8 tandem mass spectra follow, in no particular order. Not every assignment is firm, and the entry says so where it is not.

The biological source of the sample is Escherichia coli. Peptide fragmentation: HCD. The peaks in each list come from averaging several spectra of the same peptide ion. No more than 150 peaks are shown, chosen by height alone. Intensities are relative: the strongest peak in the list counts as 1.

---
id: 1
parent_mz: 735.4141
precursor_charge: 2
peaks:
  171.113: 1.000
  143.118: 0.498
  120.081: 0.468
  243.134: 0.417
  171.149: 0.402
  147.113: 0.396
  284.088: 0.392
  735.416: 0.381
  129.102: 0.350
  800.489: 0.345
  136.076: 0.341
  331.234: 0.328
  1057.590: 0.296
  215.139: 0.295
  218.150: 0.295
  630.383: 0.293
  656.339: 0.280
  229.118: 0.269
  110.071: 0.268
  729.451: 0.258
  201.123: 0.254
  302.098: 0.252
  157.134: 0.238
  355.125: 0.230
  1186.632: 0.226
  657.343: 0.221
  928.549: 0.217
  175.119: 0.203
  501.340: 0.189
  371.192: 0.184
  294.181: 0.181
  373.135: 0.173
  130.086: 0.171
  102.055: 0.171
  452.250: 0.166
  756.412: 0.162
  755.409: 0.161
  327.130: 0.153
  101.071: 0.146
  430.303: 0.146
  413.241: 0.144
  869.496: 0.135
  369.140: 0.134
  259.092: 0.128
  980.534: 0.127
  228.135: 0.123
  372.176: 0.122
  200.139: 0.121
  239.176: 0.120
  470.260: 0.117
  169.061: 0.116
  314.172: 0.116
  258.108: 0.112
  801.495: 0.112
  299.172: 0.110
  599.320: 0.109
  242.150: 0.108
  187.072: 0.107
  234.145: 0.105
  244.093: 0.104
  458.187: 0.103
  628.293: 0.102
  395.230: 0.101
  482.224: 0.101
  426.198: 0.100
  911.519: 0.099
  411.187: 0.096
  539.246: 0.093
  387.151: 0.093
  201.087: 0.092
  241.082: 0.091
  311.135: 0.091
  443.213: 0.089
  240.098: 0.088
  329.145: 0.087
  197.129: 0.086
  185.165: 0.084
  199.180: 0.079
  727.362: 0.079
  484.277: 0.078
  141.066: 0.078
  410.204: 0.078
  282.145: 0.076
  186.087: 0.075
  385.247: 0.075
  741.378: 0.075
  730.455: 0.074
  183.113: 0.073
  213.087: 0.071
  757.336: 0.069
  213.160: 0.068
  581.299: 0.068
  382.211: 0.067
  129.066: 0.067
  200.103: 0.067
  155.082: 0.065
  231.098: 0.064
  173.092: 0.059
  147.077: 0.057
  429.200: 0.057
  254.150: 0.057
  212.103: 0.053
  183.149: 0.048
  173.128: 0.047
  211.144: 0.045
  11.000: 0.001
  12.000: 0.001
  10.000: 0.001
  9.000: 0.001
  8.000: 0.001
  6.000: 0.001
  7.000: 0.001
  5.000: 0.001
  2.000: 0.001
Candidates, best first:
1. VALEEQAVEAVLAK, confident
Monoisotopic mass: 1468.8137 Da; Protein's organism: Escherichia coli
Explained peaks:
* 147.113 = y1 +K
* 218.150 = y2 +A
* 331.234 = y3 +L
* 430.303 = y4 +V
* 501.340 = y5 +A
* 630.383 = y6 +E
* 729.451 = y7 +V
* 800.489 = y8 +A
* 928.549 = y9 +Q
* 1057.590 = y10 +E
* 1186.632 = y11 +E
* 171.113 = b2 +VA
* 413.241 = b4 +LE
* 741.378 = b7 +EQA
* 129.102 = y1-18
* 130.086 = y1-17
* 200.139 = y2-18
* 201.123 = y2-17
* 911.519 = y9-17
* 395.230 = b4-18
* 143.118 = a2
* 385.247 = a4
* 735.416 = parent^2+
* 299.172 = internal QAV
* 311.135 = internal EQA-18
* 314.172 = internal ALE
* 329.145 = internal EQA
* 369.140 = internal EEQ-18
* 371.192 = internal AVEA
* 372.176 = internal LEE
* 387.151 = internal EEQ
* 443.213 = internal ALEE
* 458.187 = internal EEQA
* 101.071 = immonium Q
* 102.055 = immonium E
* 730.455 = y7 isotope
* 801.495 = y8 isotope

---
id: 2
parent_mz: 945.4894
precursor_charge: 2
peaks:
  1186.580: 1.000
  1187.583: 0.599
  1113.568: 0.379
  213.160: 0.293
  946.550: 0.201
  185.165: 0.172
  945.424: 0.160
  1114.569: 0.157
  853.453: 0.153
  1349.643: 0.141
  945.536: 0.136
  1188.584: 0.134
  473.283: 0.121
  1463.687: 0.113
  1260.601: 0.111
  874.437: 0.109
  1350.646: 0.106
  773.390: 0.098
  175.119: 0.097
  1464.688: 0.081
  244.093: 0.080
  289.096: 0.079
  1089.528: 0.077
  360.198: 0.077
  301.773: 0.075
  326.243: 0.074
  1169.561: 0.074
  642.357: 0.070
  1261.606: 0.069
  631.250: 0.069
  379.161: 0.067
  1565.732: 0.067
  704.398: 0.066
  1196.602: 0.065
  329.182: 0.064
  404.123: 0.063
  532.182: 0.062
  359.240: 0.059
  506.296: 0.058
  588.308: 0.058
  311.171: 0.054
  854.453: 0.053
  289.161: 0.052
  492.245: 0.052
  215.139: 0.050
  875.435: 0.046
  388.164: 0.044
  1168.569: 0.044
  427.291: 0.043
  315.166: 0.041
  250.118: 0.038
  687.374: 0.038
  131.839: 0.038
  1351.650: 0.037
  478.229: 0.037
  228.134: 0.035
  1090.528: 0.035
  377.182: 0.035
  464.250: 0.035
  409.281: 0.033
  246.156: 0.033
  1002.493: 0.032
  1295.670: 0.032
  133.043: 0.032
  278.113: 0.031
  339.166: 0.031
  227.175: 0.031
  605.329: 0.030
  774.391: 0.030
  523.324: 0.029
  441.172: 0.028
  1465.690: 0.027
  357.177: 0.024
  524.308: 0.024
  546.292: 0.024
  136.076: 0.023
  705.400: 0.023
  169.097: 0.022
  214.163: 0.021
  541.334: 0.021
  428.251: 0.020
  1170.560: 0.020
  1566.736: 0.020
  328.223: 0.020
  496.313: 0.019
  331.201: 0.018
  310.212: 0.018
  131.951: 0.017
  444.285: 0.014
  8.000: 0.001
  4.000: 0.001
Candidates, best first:
1. VLLTNYPSQTGQDLANR, confident
Monoisotopic mass: 1888.9643 Da; Protein's organism: Escherichia coli
Explained peaks:
* 175.119 = y1 +R
* 289.161 = y2 +N
* 360.198 = y3 +A
* 473.283 = y4 +L
* 588.308 = y5 +D
* 773.390 = y7 +GQ
* 874.437 = y8 +T
* 1002.493 = y9 +Q
* 1089.528 = y10 +S
* 1186.580 = y11 +P
* 1349.643 = y12 +Y
* 1463.687 = y13 +N
* 213.160 = b2 +VL
* 326.243 = b3 +L
* 427.291 = b4 +T
* 541.334 = b5 +N
* 704.398 = b6 +Y
* 1168.569 = y11-18
* 1169.561 = y11-17
* 409.281 = b4-18
* 523.324 = b5-18
* 524.308 = b5-17
* 687.374 = b6-17
* 185.165 = a2
* 215.139 = internal LT
* 227.175 = internal LL
* 244.093 = internal QD
* 250.118 = internal NY-28
* 278.113 = internal NY
* 310.212 = internal LLT-18
* 311.171 = internal LTN-18
* 328.223 = internal LLT
* 329.182 = internal LTN
* 357.177 = internal QDL
* 379.161 = internal TNY
* 492.245 = internal LTNY
* 136.076 = immonium Y
* 214.163 = b2 isotope
* 705.400 = b6 isotope
* 774.391 = y7 isotope
* 875.435 = y8 isotope
* 1090.528 = y10 isotope
* 1170.560 = y11-17 isotope
* 1187.583 = y11 isotope
* 1188.584 = y11 2nd isotope
* 1350.646 = y12 isotope
* 1351.650 = y12 2nd isotope
* 1464.688 = y13 isotope
* 1465.690 = y13 2nd isotope

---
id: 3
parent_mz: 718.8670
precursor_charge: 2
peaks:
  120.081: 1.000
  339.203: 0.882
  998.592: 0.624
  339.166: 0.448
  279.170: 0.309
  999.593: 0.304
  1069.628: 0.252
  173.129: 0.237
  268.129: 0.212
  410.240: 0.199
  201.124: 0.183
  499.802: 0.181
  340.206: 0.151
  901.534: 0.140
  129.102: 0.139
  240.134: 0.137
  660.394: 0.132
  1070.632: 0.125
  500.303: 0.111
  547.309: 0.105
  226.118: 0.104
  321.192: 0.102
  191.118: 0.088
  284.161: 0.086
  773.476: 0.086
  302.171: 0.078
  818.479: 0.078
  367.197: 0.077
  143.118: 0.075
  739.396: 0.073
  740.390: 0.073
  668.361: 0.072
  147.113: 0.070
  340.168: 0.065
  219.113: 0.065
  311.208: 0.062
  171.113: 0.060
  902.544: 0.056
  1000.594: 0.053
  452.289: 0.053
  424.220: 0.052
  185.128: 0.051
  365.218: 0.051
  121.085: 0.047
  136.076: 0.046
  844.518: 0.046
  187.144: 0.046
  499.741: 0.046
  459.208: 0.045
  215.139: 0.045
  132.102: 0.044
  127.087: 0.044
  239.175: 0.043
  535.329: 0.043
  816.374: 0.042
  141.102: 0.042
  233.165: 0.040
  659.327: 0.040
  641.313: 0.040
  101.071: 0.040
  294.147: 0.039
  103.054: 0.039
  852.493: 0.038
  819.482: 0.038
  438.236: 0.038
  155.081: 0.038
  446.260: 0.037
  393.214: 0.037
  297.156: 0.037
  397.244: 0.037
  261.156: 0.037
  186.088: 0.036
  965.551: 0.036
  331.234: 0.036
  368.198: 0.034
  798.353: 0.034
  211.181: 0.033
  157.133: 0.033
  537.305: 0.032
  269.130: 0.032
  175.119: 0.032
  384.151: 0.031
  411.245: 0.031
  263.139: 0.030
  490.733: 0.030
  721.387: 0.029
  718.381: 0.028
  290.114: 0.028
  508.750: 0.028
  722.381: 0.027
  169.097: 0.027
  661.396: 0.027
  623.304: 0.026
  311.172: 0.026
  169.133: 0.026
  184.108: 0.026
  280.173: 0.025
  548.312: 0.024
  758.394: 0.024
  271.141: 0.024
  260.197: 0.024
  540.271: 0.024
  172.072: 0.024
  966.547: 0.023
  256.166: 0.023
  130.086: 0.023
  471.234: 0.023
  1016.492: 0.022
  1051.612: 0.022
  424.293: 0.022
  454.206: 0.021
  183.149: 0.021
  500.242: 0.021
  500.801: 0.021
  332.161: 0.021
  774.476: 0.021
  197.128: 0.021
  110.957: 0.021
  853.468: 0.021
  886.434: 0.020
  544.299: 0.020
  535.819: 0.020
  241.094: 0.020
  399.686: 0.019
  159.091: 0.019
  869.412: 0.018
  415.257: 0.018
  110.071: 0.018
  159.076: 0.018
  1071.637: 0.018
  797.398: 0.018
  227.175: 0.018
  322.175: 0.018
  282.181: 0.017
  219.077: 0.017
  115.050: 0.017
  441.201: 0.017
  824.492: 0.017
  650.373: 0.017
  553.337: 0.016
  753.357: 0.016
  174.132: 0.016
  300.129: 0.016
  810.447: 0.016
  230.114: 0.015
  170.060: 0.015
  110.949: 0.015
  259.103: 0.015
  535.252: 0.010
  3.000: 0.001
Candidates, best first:
1. TVTIEDVGNSAAFL, confident
Monoisotopic mass: 1435.7195 Da; Protein's organism: Escherichia coli
Explained peaks:
* 132.102 = y1 +L
* 279.170 = y2 +F
* 201.124 = b2 +TV
* 302.171 = b3 +T
* 415.257 = b4 +I
* 544.299 = b5 +E
* 659.327 = b6 +D
* 758.394 = b7 +V
* 1016.492 = b10 +GNS
* 261.156 = y2-18
* 284.161 = b3-18
* 397.244 = b4-18
* 641.313 = b6-18
* 740.390 = b7-18
* 797.398 = b8-18
* 173.129 = a2
* 230.114 = internal SAA
* 241.094 = internal GNS-18
* 259.103 = internal GNS
* 271.141 = internal VGN
* 459.208 = internal TIED
* 120.081 = immonium F
* 121.085 = immonium F isotope
* 174.132 = a2 isotope
* 280.173 = y2 isotope

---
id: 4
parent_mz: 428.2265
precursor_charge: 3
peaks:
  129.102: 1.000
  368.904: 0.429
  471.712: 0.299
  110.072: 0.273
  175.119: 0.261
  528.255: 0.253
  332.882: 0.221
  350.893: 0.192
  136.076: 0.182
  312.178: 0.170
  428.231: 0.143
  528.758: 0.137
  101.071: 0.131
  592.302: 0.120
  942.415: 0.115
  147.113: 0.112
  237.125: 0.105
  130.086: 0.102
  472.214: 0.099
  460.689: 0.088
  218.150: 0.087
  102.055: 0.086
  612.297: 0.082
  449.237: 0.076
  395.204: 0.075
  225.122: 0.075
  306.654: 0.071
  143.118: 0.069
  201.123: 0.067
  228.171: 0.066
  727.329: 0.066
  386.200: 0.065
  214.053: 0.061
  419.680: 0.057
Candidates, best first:
1. VKISQDYHHR, confident
Monoisotopic mass: 1281.6578 Da
Explained peaks:
* 175.119 = y1 +R
* 312.178 = y2 +H
* 449.237 = y3 +H
* 225.122 = y3^2+
* 612.297 = y4 +Y
* 306.654 = y4^2+
* 727.329 = y5 +D
* 942.415 = y7 +SQ
* 471.712 = y7^2+
* 528.255 = y8^2+ +I
* 592.302 = y9^2+ +K
* 395.204 = y9^3+
* 228.171 = b2 +VK
* 419.680 = y6-17^2+
* 428.231 = parent^3+
* 201.123 = internal IS
* 101.071 = immonium Q
* 110.072 = immonium H
* 136.076 = immonium Y
* 472.214 = y7^2+ isotope
* 528.758 = y8^2+ isotope

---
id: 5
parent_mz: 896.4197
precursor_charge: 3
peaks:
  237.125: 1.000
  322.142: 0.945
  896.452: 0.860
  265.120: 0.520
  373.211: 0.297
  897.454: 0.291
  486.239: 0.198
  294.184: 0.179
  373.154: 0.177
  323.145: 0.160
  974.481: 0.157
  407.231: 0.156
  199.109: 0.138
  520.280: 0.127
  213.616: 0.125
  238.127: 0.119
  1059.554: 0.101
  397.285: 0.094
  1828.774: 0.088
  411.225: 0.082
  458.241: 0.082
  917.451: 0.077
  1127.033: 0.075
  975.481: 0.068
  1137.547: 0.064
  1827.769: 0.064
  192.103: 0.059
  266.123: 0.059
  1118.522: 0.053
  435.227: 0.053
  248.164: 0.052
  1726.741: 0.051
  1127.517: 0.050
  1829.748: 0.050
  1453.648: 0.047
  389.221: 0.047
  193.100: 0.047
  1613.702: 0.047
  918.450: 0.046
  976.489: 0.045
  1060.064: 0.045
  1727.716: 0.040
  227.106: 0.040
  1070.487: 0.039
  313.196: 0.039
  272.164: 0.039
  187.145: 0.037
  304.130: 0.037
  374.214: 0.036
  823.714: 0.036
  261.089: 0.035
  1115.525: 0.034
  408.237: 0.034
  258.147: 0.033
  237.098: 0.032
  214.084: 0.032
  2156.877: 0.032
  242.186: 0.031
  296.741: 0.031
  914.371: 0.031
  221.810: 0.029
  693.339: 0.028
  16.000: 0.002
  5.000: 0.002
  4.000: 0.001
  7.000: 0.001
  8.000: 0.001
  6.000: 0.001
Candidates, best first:
1. TYGLPTLITNC[Carbamidomethyl]SN[Deamidated]NYGPYHFPEK, possible
2. TYGLPTLITNC[Carbamidomethyl]SNN[Deamidated]YGPYHFPEK, possible
Localization is not certain.
Protein's organism: Escherichia coli
Explained peaks (best match):
* 373.211 = y3 +PEK
* 520.280 = y4 +F
* 917.451 = y7 +PYH
* 974.481 = y8 +G
* 1137.547 = y9 +Y
* 1453.648 = y12 +SN[Deamidated]N
* 1727.716 = y14 +NC[Carbamidomethyl]
* 1828.774 = y15 +T
* 1127.033 = y19^2+
* 265.120 = b2 +TY
* 322.142 = b3 +G
* 435.227 = b4 +L
* 258.147 = y2-18
* 1118.522 = y19-17^2+
* 304.130 = b3-18
* 237.125 = a2
* 407.231 = a4
* 199.109 = internal PT
* 227.106 = internal PE
* 238.127 = a2 isotope
* 266.123 = b2 isotope
* 323.145 = b3 isotope
* 374.214 = y3 isotope
* 408.237 = a4 isotope
* 918.450 = y7 isotope
* 975.481 = y8 isotope
* 976.489 = y8 2nd isotope
* 1127.517 = y19^2+ isotope
* 1829.748 = y15 isotope

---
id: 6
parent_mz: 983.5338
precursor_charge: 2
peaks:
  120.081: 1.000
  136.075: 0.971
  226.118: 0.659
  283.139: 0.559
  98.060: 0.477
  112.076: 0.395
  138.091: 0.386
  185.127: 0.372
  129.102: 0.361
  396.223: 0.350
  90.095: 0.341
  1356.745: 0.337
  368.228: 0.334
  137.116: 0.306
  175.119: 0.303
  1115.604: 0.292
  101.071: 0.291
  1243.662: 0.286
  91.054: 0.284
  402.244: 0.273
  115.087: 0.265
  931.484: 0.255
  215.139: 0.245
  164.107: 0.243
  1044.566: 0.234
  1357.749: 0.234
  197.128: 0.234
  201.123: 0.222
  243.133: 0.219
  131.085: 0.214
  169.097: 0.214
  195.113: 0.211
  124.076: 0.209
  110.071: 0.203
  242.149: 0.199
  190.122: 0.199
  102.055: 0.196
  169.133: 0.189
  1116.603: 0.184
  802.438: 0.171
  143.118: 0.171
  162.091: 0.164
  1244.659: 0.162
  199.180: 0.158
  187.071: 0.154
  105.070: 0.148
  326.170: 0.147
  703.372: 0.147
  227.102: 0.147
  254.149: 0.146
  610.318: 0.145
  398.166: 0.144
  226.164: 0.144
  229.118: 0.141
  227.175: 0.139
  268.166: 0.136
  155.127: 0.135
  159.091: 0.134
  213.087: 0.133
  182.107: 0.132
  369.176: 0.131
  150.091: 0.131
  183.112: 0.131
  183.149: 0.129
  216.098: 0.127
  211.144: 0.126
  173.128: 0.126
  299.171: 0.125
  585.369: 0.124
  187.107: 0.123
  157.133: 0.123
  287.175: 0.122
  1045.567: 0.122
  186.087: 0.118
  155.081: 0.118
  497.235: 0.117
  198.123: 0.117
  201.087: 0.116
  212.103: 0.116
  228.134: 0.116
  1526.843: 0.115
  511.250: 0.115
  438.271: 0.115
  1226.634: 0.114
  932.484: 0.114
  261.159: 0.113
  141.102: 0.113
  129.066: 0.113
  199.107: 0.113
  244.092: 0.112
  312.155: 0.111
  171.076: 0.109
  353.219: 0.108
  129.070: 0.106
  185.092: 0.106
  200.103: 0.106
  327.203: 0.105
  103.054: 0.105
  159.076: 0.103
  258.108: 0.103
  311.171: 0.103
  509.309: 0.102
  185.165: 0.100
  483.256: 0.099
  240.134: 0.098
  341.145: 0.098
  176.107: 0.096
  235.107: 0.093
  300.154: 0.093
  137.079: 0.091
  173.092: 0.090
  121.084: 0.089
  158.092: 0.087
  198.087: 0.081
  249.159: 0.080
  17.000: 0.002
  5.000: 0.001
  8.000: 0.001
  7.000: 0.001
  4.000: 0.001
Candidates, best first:
1. VDPQGIIQAIEVTAEGIGR, probable
Monoisotopic mass: 1965.0531 Da; Protein's organism: Escherichia coli
Explained peaks:
* 175.119 = y1 +R
* 402.244 = y4 +GIG
* 703.372 = y7 +TAE
* 802.438 = y8 +V
* 931.484 = y9 +E
* 1044.566 = y10 +I
* 1115.604 = y11 +A
* 1243.662 = y12 +Q
* 1356.745 = y13 +I
* 1526.843 = y15 +GI
* 312.155 = b3 +VDP
* 497.235 = b5 +QG
* 610.318 = b6 +I
* 158.092 = y1-17
* 1226.634 = y12-17
* 187.107 = a2
* 101.071 = immonium Q
* 102.055 = immonium E
* 932.484 = y9 isotope
* 1045.567 = y10 isotope
* 1116.603 = y11 isotope
* 1244.659 = y12 isotope
* 1357.749 = y13 isotope

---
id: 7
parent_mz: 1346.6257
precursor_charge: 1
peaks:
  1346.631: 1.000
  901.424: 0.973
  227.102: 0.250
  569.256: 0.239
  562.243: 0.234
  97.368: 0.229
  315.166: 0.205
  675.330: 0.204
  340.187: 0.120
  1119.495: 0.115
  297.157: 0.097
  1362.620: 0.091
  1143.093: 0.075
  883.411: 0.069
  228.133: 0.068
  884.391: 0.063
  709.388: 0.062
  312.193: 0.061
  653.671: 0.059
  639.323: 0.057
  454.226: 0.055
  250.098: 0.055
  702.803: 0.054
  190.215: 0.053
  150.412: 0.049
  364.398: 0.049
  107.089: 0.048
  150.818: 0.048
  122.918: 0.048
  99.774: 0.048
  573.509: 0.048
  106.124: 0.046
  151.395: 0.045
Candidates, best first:
1. VQSMPEINDADK, probable
Monoisotopic mass: 1345.6184 Da; Protein's organism: Escherichia coli
Explained peaks:
* 562.243 = y5
* 675.330 = y6 +I
* 901.424 = y8 +PE
* 1119.495 = y10 +SM
* 228.133 = b2 +VQ
* 315.166 = b3 +S
* 883.411 = y8-18
* 884.391 = y8-17
* 1346.631 = parent
* 227.102 = internal PE
* 340.187 = internal PEI
* 454.226 = internal PEIN
* 569.256 = internal PEIND

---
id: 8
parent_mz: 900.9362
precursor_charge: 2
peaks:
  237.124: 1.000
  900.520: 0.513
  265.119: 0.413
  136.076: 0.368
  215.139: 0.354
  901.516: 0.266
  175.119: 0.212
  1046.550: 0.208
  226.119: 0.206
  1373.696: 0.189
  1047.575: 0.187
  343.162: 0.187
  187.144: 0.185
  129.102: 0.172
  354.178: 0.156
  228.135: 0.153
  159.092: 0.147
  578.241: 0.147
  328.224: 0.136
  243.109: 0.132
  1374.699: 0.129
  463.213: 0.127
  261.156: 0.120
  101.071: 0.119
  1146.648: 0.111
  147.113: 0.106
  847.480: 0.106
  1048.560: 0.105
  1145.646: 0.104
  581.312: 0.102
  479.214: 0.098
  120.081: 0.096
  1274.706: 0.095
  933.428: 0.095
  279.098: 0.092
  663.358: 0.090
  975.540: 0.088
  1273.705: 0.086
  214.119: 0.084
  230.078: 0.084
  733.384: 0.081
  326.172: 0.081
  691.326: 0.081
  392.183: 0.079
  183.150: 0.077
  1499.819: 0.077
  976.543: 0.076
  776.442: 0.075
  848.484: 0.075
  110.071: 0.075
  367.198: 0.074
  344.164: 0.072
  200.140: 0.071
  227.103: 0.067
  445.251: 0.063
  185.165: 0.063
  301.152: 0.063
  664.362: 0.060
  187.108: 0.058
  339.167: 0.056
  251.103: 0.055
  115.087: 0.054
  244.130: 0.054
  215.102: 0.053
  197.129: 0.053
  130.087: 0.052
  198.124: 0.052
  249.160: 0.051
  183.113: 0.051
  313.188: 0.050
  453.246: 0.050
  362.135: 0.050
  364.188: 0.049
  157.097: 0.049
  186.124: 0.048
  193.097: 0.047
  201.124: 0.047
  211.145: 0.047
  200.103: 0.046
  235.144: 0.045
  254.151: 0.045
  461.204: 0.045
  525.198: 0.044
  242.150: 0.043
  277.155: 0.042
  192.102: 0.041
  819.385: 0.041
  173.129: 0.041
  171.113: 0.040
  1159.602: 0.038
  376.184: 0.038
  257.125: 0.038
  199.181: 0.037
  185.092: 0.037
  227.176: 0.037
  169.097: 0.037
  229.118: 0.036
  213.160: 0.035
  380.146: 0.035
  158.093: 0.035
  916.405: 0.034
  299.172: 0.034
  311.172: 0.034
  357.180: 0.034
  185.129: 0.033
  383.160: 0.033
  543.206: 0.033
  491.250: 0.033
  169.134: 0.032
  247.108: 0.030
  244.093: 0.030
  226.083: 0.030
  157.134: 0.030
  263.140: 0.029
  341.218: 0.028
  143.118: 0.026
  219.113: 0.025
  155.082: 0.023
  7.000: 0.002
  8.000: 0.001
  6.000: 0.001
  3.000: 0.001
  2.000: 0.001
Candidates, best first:
1. TYVDYIINQIDSDNK, confident
Monoisotopic mass: 1799.8578 Da; Protein's organism: Escherichia coli
Explained peaks:
* 147.113 = y1 +K
* 261.156 = y2 +N
* 376.184 = y3 +D
* 463.213 = y4 +S
* 578.241 = y5 +D
* 691.326 = y6 +I
* 819.385 = y7 +Q
* 933.428 = y8 +N
* 1159.602 = y10 +II
* 265.119 = b2 +TY
* 364.188 = b3 +V
* 479.214 = b4 +D
* 129.102 = y1-18
* 130.087 = y1-17
* 244.130 = y2-17
* 916.405 = y8-17
* 247.108 = b2-18
* 461.204 = b4-18
* 237.124 = a2
* 341.218 = internal IIN
* 357.180 = internal QID
* 392.183 = internal DYI
* 491.250 = internal VDYI
* 101.071 = immonium Q
* 136.076 = immonium Y